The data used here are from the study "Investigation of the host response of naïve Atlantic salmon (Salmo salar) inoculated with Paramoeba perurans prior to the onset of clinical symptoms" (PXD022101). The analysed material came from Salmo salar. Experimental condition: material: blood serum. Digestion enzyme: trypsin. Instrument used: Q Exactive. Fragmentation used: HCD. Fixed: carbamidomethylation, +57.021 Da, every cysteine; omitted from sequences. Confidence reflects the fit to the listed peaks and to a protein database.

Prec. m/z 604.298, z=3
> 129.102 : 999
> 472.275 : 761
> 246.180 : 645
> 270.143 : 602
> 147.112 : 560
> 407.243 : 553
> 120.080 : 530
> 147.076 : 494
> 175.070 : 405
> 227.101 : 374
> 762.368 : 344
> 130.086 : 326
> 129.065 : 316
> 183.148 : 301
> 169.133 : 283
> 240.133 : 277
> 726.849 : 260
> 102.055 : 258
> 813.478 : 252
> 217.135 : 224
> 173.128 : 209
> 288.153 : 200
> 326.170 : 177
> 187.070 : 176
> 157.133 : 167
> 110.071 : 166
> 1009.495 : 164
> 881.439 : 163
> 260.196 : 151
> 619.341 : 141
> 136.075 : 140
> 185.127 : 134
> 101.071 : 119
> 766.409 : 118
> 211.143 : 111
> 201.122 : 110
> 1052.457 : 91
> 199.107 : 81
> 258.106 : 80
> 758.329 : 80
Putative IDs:
1. SSLAGEQ(deam)KQDFFPEVK (0.90)
Modified residues: deamidation on Q7; Elemental formula: C81H123N19O28; Calculated mass: 1809.8785 Da; Share of listed intensity explained: 77%; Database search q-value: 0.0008; Organism: Salmo salar; Observed mass: 1809.872 Da; Order taken from the database: G5-K8, P13-E14
Identified fragments: 101.071 [Q immonium]; 102.055 [E immonium]; 120.080 [F immonium]; 129.065 [int AG]; 129.102 [y1-H2O]; 130.086 [y1-NH3]; 147.076 [a2]; 147.112 [y1]; 157.133 [int LA-CO]; 173.128 [int SL-CO]; 175.070 [b2]; 185.127 [int LA]; 187.070 [int GE]; 199.107 [int PE-CO]; 201.122 [int SL]; 227.101 [int PE]; 246.180 [y2]; 258.106 [int AGE]; 270.143 [b3-H2O]; 288.153 [b3]; 326.170 [int PEV]; 472.275 [y4]; 619.341 [y5]; 726.849 [y12(2+)]; 762.368 [y13(2+)]; 766.409 [y6]; 881.439 [y7]; 1009.495 [y8]